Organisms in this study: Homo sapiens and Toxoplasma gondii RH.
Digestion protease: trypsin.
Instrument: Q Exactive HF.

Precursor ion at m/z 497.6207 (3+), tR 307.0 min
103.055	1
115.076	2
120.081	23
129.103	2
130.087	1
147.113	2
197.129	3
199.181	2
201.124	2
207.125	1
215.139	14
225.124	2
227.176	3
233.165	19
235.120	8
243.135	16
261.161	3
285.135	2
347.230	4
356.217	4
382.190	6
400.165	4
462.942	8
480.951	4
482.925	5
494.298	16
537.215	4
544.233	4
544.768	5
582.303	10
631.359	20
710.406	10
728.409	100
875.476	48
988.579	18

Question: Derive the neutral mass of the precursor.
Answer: Take the m/z, subtract 1.00728, multiply what remains by 3, and you get 1489.840 Da.

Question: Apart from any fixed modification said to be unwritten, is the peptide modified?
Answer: None to report.

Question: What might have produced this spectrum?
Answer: FLELLFPHFSLK
Assignment confidence: confident, 99%
Not ruled out: none in contention

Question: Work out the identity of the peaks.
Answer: 120.081 (immonium F); 129.103 (y1-H2O); 130.087 (y1-NH3); 147.113 (y1); 199.181 (internal LL-CO); 201.124 (internal SL); 207.125 (internal PH-CO); 215.139 (internal LE-CO); 225.124 (internal LE-H2O); 227.176 (internal LL); 233.165 (a2); 235.120 (internal PH); 243.135 (internal LE); 261.161 (b2); 285.135 (internal HF); 347.230 (y3); 356.217 (internal LEL); 382.190 (internal FPH); 494.298 (y4); 582.303 (internal PHFSL); 631.359 (y5); 710.406 (y6-H2O); 728.409 (y6); 875.476 (y7)

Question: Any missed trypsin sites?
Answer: There are none.